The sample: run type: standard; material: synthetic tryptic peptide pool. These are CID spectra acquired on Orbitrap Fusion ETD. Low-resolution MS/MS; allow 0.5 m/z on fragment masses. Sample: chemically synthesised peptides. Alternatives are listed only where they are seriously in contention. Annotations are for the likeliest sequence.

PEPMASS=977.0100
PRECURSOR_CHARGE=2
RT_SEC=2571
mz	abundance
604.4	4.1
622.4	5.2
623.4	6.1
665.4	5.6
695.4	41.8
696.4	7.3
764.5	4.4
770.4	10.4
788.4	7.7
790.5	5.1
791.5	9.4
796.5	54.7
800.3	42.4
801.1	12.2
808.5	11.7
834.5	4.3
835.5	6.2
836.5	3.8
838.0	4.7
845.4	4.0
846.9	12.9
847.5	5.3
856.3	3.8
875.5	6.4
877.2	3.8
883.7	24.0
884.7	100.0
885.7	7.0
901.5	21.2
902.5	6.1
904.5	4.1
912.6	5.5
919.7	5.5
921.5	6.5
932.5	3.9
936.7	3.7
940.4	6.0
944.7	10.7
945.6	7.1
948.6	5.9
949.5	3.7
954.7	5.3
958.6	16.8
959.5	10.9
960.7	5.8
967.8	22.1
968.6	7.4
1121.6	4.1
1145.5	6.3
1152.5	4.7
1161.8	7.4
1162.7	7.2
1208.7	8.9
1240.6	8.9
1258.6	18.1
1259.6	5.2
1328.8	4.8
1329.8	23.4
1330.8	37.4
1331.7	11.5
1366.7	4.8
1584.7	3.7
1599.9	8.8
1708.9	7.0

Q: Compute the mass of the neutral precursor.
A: Neutral mass = 2 × (m/z − 1.00728) = 1952.005 Da.

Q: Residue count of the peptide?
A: Number of residues: 20.

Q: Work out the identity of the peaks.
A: 695.4 is y7; 808.5 is y8; 921.5 is y9; 1121.6 is y11; 1208.7 is y12; 1366.7 is y14; 796.5 is y17^2+; 846.9 is y18^2+; 1145.5 is b12; 1258.6 is b13; 1584.7 is b17; 790.5 is y8-H2O; 791.5 is y8-NH3; 904.5 is y9-NH3; 901.5 is b10-H2O; 1240.6 is b13-H2O; 967.8 is prec-H2O^2+; 696.4 is y7 iso1; 902.5 is b10-H2O iso1; 1259.6 is b13 iso1

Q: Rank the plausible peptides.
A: METPGASASSLLLPAASRPP
Confidence: 99%

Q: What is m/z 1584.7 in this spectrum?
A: The identity of the m/z 1584.7 peak is b17: the first 17 residues (METPGASASSLLLPAAS), charge 1+.

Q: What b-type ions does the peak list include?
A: b12, b13 and b17.